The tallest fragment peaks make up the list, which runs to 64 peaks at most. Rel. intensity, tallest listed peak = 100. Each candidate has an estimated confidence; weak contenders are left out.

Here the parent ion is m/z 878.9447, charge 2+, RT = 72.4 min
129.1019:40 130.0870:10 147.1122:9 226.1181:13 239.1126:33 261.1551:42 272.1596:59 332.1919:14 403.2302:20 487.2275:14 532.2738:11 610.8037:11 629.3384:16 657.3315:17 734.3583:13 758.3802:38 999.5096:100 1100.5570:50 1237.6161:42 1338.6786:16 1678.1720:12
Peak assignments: 999.5096 y9, 272.1596 b3, 1100.5570 y10, 1237.6161 y11, 261.1551 y2, 129.1019 y1-18, 758.3802 b7, 239.1126 TH internal, 403.2302 y4, 657.3315 b6, 629.3384 a6, 332.1919 y3, 487.2275 FTHT internal, 734.3583 y13-18(2+), 532.2738 y5, 610.8037 y11-17(2+), 130.0870 y1-17, 147.1122 y1
Shortlist:
- SAIFTHTPEQLEAANK (confident, 99%)
Modified residues: none | Elemental formula: C77H121N21O26 | Explained intensity: 93% | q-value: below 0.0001 | Taxon: Chlamydomonas reinhardtii

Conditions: Sample origin: Chlamydomonas reinhardtii. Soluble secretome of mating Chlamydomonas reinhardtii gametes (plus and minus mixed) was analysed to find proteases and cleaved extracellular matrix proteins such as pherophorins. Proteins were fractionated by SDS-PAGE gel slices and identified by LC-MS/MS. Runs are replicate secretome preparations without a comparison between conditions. Conditions of this sample: material: soluble secretome of mating gametes; extract: SDS-PAGE gel slice, tryptic digest. Protein digestion was performed with trypsin. The instrument in this experiment was Orbitrap Fusion.